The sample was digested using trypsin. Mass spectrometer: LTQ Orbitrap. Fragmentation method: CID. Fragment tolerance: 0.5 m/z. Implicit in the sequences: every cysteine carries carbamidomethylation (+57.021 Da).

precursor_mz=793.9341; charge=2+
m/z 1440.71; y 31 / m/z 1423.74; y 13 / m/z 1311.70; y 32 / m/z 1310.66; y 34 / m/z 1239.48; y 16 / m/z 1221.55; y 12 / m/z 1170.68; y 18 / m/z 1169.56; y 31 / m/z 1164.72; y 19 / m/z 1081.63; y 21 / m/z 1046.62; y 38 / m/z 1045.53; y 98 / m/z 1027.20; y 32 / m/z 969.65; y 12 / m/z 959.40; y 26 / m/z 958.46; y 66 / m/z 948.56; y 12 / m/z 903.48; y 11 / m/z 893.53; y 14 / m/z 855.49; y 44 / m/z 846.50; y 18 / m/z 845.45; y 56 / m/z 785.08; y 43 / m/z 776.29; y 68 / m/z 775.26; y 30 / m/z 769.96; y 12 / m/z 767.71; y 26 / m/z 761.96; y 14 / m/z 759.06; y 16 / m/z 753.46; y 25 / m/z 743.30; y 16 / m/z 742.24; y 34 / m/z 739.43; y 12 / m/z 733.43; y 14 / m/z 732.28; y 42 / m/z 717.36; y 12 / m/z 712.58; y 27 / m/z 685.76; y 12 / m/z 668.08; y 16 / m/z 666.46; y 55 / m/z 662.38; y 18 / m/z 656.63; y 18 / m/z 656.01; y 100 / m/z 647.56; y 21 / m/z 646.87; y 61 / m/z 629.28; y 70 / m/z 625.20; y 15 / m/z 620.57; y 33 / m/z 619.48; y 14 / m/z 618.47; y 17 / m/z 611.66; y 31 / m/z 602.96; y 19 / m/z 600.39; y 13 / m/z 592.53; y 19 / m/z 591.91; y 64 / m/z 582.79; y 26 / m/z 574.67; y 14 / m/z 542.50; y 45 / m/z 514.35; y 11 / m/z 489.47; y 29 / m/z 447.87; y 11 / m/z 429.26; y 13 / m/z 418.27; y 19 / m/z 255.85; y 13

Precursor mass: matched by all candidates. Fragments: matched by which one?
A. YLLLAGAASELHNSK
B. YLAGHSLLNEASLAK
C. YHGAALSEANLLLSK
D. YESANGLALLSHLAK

Answer: B (YLAGHSLLNEASLAK). Compare the matched b and y ions: 9 for A, 22 for B, 5 for C and 7 for D.

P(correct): 99%
Matched peaks:
418.27 → y4
514.35 → y10-H2O++ or a5
582.79 → y11-H2O++
591.91 → y11++
600.39 → y6-H2O
620.57 → y12++
629.28 → b6
656.01 → y13++
712.58 → y14++
732.28 → y7
733.43 → y7 iso1
742.24 → b7
743.30 → b7 iso1
785.08 → parent-H2O++
845.45 → y8
846.50 → y8 iso1
855.49 → b8
958.46 → y9
959.40 → y9 iso1
1045.53 → y10
1046.62 → y10 iso1
1169.56 → b11
1170.68 → b11 iso1
1239.48 → b12-NH3 or y12
1310.66 → y13
1311.70 → y13 iso1
1423.74 → y14
1440.71 → b14